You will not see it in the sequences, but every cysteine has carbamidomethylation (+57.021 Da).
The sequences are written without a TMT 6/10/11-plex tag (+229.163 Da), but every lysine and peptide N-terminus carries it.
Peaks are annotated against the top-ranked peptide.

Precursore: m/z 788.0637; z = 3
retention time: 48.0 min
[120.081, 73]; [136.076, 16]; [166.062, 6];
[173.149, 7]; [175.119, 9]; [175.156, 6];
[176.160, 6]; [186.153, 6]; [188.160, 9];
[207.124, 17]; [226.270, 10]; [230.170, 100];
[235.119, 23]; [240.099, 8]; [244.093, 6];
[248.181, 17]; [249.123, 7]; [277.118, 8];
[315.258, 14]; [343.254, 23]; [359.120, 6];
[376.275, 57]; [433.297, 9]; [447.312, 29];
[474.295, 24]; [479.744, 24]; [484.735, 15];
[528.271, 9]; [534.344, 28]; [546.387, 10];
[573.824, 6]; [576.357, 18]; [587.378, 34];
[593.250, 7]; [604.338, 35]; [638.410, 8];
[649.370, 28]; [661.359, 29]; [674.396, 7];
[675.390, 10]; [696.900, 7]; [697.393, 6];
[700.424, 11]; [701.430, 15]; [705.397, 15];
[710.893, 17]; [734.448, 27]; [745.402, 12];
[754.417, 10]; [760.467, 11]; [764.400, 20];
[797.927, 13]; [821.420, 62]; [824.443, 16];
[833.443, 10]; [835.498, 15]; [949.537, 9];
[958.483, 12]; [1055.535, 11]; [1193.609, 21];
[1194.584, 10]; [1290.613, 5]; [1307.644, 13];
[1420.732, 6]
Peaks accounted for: 376.28 is y1 +K | 447.31 is y2 +A | 534.34 is y3 +S | 649.37 is y4 +D | 764.40 is y5 +N[+0.9840] | 821.42 is y6 +G | 958.48 is y7 +H | 479.74 is y7++ | 1055.54 is y8 +P | 528.27 is y8++ | 343.25 is b1 +I | 474.30 is b2 +M | 587.38 is b3 +L | 734.45 is b4 +F | 835.50 is b5 +T | 949.54 is b6 +N | 1193.61 is b8 +ED | 1307.64 is b9 +N | 1290.61 is b9-NH3 | 315.26 is a1 | 207.12 is PH-CO internal | 235.12 is PH internal | 244.09 is NE internal | 249.12 is FT internal | 359.12 is NED internal | 120.08 is Imm-F | 230.17 is intact tag
Plausible peptides:
  IMLFTNEDNPHGN[+0.9840]DSAK, probability 0.99
Calculated monoisotopic mass: 2361.1677 Da
Error: +0.7 ppm
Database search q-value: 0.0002
Protein: X-ray repair cross-complementing protein 6 (XRCC6, P12956)
Protein's organism: Homo sapiens
Neutral mass: 2361.169 Da
Order not shown by the fragments: E7-D8

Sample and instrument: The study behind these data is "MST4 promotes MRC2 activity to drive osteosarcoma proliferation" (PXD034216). The sample material stems from Homo sapiens. Recorded for this sample: strain: SaOS-2; material: osteosarcoma cells; tmt mix: MST4 overexpression and empty vector control, three replicates each. Proteins were digested with trypsin. Peptides were fragmented with HCD and the spectra were recorded on Orbitrap Fusion.